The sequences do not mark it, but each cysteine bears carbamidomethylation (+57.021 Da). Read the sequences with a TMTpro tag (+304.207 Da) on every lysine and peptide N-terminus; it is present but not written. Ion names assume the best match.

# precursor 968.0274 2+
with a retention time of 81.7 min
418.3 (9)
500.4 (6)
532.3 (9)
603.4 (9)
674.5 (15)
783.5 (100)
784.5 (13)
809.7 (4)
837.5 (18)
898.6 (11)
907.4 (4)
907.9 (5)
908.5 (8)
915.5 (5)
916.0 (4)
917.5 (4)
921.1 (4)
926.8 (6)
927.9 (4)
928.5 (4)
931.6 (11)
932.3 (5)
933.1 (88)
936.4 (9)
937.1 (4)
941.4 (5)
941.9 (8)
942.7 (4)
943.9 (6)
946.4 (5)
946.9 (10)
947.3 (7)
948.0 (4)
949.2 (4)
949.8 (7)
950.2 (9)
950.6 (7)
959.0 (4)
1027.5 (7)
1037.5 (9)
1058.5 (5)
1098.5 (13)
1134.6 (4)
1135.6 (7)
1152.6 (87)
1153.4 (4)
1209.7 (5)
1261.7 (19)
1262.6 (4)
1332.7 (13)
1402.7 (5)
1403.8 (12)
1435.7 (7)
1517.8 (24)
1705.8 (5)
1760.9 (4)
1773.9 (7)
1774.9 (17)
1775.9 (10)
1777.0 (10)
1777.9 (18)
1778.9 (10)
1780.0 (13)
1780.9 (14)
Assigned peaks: 783.5 y7, 1152.6 b8, 1517.8 y14, 1261.7 y11, 837.5 b5, 674.5 b4, 1098.5 y10, 1332.7 y12, 784.5 y7 M+1, 1403.8 y13, 898.6 y8, 532.3 b2, 603.4 b3, 1037.5 b7, 418.3 b1, 908.5 b6, 1435.7 b11, 1135.6 b8-NH3, 1027.5 y9, 500.4 y4, 1209.7 b9, 1760.9 b14, 959.0 prec-H2O++, 1262.6 y11 M+1, 1134.6 b8-H2O
First choice: LNAAYAEDGPELLVR
Conf.: secure
Modified residues: only the fixed ones
Formula: C80[13C]7H140N20[15N]2O27
Error: -1.6 ppm
Cleavages seen: 11 of 14
Neutral mass: 1934.040 Da

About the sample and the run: The sample analysed here came from Streptomyces formicae. Sample details: material: whole-cell biomass; medium: SFM agar; time: 5 days growth. Proteolysis: trypsin. MS instrument: Orbitrap Eclipse | fragmentation: CID. Fragment tolerance: 0.5 m/z.